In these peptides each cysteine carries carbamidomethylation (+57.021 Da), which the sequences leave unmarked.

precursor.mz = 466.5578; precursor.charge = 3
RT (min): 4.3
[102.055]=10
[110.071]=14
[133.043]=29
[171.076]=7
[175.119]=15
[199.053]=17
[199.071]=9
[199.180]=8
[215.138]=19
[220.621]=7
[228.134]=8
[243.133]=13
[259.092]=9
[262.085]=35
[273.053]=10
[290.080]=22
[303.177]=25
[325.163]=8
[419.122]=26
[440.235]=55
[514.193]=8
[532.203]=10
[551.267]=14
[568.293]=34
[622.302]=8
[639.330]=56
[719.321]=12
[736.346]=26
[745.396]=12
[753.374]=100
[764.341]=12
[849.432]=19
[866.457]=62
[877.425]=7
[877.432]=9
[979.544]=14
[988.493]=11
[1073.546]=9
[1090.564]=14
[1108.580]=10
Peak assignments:
  753.374 y6
  866.457 y7
  639.330 y5
  440.235 y3
  262.085 a2
  568.293 y4
  133.043 a1
  419.122 b3
  736.346 y6-NH3
  303.177 y2
  290.080 b2
  215.138 int(EL-CO)
  849.432 y7-NH3
  175.119 y1
  1090.564 y9-H2O
  551.267 y4-NH3
  110.071 imm H
  979.544 y8
  243.133 int(EL)
  102.055 imm E
  532.203 b4
  1108.580 y9
  259.092 int(EE)
  514.193 b4-H2O
  228.134 int(LN)
  622.302 y5-NH3
  220.621 y3++
Sequence: CEELLNAQHQR (0.99)
Monoisotopic mass: 1396.6517 Da
Order not shown by the fragments: C1-E2

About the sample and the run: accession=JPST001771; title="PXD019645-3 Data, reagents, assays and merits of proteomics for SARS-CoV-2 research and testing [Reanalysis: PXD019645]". Conditions of this sample: material: cells. Digest: trypsin. Tandem mass spectra were obtained on Orbitrap Fusion Lumos.